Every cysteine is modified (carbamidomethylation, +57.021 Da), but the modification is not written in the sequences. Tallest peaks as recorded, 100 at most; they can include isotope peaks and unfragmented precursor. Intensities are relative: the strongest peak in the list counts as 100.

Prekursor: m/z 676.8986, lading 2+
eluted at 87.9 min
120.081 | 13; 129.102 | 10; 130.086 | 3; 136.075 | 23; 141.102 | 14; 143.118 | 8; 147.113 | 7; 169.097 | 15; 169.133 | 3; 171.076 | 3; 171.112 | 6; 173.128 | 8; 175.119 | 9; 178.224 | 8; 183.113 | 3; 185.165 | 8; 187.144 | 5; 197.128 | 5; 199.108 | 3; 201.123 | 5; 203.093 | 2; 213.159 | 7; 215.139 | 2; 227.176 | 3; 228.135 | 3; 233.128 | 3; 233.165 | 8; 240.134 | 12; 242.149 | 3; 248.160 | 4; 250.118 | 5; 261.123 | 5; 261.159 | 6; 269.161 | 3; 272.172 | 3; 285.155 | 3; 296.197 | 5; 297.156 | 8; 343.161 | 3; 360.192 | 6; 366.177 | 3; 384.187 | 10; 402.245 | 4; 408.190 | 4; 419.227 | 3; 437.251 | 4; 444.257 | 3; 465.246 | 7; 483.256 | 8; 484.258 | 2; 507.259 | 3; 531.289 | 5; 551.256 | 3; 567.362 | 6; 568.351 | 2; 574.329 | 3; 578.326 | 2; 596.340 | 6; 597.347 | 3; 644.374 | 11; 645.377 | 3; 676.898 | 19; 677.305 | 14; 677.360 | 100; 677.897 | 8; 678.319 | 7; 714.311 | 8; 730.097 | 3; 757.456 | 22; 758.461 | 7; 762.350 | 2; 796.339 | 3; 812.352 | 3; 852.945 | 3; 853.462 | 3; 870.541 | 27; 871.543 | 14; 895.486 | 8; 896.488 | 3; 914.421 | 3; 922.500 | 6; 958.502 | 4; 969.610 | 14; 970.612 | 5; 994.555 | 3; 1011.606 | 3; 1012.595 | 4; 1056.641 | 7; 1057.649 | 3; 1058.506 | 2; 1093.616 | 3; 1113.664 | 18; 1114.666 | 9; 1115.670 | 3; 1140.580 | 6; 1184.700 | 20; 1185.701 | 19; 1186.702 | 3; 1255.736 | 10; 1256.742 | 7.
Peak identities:
mz,ion
175.119,y1
402.245,y3
531.289,y4
644.374,y5
757.456,y6
870.541,y7
969.610,y8
1056.641,y9
1113.664,y10
1184.700,y11
1255.736,y12
169.097,b2
240.134,b3
297.156,b4
384.187,b5
483.256,b6
596.340,b7
366.177,b5-H2O
465.246,b6-H2O
578.326,b7-H2O
141.102,a2
269.161,a4
676.898,p++
185.165,internal-VI-CO
213.159,internal-VI
227.176,internal-IL
228.135,internal-NL
484.258,b6 iso1
597.347,b7 iso1
645.377,y5 iso1
758.461,y6 iso1
871.543,y7 iso1
970.612,y8 iso1
1057.649,y9 iso1
1114.666,y10 iso1
1115.670,y10 iso2
1185.701,y11 iso1
1186.702,y11 iso2
1256.742,y12 iso1
Sequences that fit:
- PAAGSVILLENLR [99%]
Mods: none
Calculated monoisotopic mass: 1351.7823 Da
Error: +0.2 ppm
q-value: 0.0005
Source protein: Phosphoglycerate kinase 1 (PGK1, P00558)
Organism: Homo sapiens
Peptide ends: one end was not made by the enzyme

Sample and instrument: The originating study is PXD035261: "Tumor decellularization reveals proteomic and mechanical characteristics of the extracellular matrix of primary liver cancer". organism=Homo sapiens. The sample was digested using trypsin. Instrument: Orbitrap Fusion Lumos, HCD.